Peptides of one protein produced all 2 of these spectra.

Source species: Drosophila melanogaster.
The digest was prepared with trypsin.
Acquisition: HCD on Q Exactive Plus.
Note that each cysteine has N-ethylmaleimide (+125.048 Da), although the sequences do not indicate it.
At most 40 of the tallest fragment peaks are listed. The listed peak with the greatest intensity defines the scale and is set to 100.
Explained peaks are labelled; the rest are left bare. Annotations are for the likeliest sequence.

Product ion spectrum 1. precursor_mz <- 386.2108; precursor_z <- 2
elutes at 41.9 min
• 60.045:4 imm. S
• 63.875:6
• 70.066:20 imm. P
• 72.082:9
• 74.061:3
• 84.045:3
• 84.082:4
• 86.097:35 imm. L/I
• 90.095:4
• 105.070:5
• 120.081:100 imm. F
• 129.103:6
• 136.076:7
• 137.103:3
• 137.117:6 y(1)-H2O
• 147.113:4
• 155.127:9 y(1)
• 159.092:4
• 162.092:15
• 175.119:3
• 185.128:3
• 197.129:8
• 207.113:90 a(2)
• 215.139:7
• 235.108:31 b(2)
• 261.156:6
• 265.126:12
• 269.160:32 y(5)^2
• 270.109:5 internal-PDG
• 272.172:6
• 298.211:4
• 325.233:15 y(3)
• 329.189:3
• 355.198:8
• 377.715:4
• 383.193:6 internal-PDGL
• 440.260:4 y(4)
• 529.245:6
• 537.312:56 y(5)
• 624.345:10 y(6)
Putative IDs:
1. FSPDGLK[Label:13C(6)15N(2)] [99%]

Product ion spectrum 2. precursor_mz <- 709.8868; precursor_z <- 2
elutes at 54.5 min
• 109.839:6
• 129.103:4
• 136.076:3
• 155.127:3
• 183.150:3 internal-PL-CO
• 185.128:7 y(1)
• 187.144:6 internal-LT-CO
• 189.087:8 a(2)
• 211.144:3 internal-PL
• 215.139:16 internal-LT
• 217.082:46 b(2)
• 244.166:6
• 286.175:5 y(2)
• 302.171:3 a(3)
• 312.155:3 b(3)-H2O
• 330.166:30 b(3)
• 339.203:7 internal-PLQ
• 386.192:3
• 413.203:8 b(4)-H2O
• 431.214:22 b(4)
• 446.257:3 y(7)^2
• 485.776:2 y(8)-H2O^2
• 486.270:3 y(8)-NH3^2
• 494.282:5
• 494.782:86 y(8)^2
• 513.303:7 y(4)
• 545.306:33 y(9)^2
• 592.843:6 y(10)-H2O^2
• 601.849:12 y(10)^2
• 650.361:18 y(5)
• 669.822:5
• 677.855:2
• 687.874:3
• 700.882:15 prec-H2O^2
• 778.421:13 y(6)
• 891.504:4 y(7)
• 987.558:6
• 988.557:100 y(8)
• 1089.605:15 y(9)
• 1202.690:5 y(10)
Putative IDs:
1. SELTPLQHNITR[Label:13C(6)15N(4)] [99%]

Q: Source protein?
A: WD repeat-containing protein 26 homolog (CG7611, Q7K0L4).

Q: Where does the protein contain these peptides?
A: SELTPLQHNITR (197-208), FSPDGLK (322-328).

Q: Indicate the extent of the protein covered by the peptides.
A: 19 of 630 residues, which is 3%.